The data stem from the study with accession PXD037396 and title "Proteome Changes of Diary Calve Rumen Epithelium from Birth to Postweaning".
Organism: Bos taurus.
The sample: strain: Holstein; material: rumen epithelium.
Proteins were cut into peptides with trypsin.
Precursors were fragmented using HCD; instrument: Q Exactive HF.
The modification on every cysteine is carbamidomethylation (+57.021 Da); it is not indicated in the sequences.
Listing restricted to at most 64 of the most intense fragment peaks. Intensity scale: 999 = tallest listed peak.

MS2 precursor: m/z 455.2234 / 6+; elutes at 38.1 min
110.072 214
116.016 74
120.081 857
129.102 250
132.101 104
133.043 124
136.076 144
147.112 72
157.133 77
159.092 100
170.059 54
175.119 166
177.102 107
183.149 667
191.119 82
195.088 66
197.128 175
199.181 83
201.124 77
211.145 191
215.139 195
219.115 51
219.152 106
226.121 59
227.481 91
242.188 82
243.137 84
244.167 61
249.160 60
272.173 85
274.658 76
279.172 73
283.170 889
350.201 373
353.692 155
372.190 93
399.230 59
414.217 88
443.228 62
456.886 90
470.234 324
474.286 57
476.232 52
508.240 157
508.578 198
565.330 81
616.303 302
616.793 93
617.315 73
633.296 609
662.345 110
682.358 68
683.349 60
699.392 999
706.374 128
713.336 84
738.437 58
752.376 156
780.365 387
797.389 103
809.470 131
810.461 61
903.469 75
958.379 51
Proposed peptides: {"ELFALKPMNCPGHCLMFDHRPR": "good, 90%"}
Modifications: only the fixed ones
Formula: C119H184N36O30S4
Calculated mass: 2725.2862 Da
Intensity explained: 36%
Protein match: Threonine--tRNA ligase 1, cytoplasmic (TARS1, Q3ZBV8)
Organism: Bos taurus
Fragment matches:
y(1) +R 175.119
y(2) +P 272.173
y(4) +HR 565.330
y(4)^2 283.170
y(6)^2 +FD 414.217
y(9)^2 +CLM 616.303
y(10)^3 +H 456.886
y(11)^2 +G 713.336
y(12)^3 +P 508.240
b(2) +EL 243.137
y(4)-17^2 274.658
y(5)-18 662.345
b(3)-18 372.190
b(4)-18 443.228
a(2) 215.139
immonium H 110.072
immonium F 120.081
immonium C(cam) 133.043
y(12)^3+i 508.578